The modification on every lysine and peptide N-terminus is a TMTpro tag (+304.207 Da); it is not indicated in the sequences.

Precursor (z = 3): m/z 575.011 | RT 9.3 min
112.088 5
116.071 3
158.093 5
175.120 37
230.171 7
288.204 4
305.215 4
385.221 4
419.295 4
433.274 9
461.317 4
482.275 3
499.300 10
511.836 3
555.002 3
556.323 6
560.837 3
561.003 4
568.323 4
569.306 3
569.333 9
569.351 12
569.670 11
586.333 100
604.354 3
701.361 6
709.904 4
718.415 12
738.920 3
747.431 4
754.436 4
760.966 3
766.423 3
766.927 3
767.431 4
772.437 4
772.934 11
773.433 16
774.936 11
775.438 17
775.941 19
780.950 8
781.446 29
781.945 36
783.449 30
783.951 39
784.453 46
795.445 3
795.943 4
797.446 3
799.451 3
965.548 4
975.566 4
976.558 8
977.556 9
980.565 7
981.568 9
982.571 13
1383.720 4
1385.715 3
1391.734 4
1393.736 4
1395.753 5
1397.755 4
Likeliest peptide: RKEDSPNLR
Confidence: 0.99
PTMs: only the fixed ones | Formula: C61[13C]14H129N19[15N]4O22 | Calculated mass: 1722.0034 Da | Intensity explained: 37% | Backbone bonds with an ion: 6 of 8 | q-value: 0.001 | Protein: Glutathione S-transferase omega-1 (Gsto1, O09131) | Location: 135-143 | Protein's organism: Mus musculus
Ions assigned:
* 175.120 = y1
* 288.204 = y2
* 499.300 = y4
* 586.333 = y5
* 701.361 = y6
* 461.317 = b1
* 511.836 = b3 2+
* 569.351 = b4 2+
* 718.415 = b7 2+
* 158.093 = y1-NH3
* 385.221 = y3-NH3
* 482.275 = y4-NH3
* 568.323 = y5-H2O
* 569.306 = y5-NH3
* 560.837 = b4-NH3 2+
* 604.354 = b5-NH3 2+
* 709.904 = b7-NH3 2+
* 569.333 = p-NH3 3+
* 112.088 = R-NH3 immonium
* 305.215 = whole tag
* 569.670 = p-NH3 3+ isotope

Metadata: Sample organism: Mus musculus. The sample: run type: fraction series; material: liver; fraction: 40. Cleaved with trypsin. Fragmentation was carried out by HCD, with Orbitrap Exploris 480 as the instrument.